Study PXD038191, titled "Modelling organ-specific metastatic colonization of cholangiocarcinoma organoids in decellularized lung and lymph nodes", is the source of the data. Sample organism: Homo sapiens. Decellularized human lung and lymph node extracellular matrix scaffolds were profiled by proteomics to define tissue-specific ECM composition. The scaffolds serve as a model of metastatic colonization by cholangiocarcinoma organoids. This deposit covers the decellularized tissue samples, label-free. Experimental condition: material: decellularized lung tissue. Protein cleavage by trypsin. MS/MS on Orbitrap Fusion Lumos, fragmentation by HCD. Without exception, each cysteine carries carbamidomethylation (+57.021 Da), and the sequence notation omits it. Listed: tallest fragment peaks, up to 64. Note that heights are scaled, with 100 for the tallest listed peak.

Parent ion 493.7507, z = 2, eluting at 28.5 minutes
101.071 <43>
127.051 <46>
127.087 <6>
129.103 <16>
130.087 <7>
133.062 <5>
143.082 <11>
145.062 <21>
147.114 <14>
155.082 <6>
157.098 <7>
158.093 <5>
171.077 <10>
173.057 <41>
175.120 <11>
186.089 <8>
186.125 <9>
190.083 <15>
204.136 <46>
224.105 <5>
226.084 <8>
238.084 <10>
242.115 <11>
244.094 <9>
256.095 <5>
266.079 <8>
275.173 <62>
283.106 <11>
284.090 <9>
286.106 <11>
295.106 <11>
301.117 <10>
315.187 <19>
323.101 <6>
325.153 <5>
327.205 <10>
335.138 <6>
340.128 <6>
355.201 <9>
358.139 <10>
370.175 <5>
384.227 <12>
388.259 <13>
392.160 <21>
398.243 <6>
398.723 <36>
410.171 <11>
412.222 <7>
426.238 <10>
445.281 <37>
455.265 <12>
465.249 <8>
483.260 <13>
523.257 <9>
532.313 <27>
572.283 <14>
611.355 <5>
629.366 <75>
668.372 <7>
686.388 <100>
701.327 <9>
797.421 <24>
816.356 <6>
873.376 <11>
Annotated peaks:
* 147.114 = y1+ +K
* 204.136 = y2+ +G
* 275.173 = y3+ +A
* 388.259 = y4+ +L
* 445.281 = y5+ +G
* 532.313 = y6+ +S
* 629.366 = y7+ +P
* 315.187 = y7++
* 686.388 = y8+ +G
* 173.057 = b2+ +GD
* 301.117 = b3+ +Q
* 358.139 = b4+ +G
* 129.103 = y1-H2O+
* 130.087 = y1-NH3+
* 186.125 = y2-H2O+
* 611.355 = y7-H2O+
* 668.372 = y8-H2O+
* 797.421 = y9-NH3+
* 398.723 = y9-H2O++
* 283.106 = b3-H2O+
* 284.090 = b3-NH3+
* 340.128 = b4-H2O+
* 145.062 = a2+
* 127.087 = internal-GP-CO
* 155.082 = internal-GP
* 158.093 = internal-QG-CO
* 186.089 = internal-QG
* 224.105 = internal-GPS-H2O
* 242.115 = internal-GPS
* 244.094 = internal-DQ
* 355.201 = internal-PSGL
* 370.175 = internal-QGPS
* 426.238 = internal-PSGLA
* 483.260 = internal-PSGLAG
* 101.071 = immonium Q
Proposed peptide: GDQGPSGLAGK - almost certain, 99%
Explained intensity: 70%; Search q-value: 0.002; From protein: Collagen alpha-2(VIII) chain (COL8A2, P25067); Species: Homo sapiens; Neutral mass: 985.487 Da; Order not shown by the fragments: G1-D2